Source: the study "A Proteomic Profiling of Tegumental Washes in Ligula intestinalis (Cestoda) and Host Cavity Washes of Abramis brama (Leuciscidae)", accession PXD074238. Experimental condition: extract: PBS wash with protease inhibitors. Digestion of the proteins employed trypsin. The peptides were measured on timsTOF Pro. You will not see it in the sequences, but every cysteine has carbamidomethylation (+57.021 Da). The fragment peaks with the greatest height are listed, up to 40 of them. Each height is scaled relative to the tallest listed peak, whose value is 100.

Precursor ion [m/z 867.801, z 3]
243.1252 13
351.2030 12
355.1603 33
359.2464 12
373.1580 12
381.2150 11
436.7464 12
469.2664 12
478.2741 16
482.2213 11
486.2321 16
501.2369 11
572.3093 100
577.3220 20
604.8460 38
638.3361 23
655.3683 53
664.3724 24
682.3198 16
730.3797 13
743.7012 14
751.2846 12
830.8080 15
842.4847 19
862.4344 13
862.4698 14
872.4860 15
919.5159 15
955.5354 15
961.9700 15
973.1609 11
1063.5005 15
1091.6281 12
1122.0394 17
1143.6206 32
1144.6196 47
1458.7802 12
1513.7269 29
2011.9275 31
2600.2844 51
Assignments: 577.3220 y5+; 1143.6206 y10+; 572.3093 y10++; 955.5354 b9+; 1458.7802 b14+; 355.1603 int(PQE)
Putative peptide: LATDTQVILLSATMPQEVLEVTTK
Posterior probability: 60%
Competing matches: other (confidence 40%)
Measured neutral mass: 2600.381 Da